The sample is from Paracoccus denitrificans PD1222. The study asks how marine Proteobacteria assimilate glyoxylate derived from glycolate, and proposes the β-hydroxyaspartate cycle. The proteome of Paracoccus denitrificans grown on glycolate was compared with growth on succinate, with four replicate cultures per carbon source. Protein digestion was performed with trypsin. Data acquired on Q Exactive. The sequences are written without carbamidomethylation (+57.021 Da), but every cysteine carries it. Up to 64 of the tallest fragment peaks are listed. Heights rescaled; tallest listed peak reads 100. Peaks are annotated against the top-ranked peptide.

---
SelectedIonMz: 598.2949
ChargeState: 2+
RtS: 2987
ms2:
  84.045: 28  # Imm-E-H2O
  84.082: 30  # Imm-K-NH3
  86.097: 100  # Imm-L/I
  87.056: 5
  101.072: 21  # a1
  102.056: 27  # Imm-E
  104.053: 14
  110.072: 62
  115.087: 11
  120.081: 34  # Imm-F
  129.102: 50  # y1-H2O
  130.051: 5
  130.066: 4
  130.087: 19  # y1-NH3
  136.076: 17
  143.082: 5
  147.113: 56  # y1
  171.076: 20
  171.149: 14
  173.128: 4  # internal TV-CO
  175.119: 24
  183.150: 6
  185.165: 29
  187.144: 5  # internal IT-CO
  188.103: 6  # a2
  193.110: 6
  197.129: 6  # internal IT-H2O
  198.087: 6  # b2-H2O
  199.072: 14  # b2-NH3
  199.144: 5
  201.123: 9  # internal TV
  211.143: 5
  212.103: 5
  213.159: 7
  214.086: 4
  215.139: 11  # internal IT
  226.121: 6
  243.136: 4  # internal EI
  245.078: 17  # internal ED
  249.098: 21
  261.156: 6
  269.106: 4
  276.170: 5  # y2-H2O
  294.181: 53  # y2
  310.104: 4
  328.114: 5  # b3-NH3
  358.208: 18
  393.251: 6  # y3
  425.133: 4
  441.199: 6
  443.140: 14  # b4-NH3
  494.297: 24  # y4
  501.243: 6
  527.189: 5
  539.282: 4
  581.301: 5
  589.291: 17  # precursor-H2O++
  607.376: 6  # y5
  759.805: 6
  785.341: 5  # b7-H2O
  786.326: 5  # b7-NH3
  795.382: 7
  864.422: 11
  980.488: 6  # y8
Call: QSEDEITVFK
Confidence: high
Monoisotopic mass: 1194.5768 Da; Mass error: -1.3 ppm; Cleavages seen: 6 of 9; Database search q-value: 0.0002; From protein: Delta(1)-pyrroline-2-carboxylate reductase (Pden_1185, A1B196); Position in protein: 286-295; Taxon: Paracoccus denitrificans; Observed mass: 1194.575 Da; Order not shown by the fragments: Q1-S2, E3-E5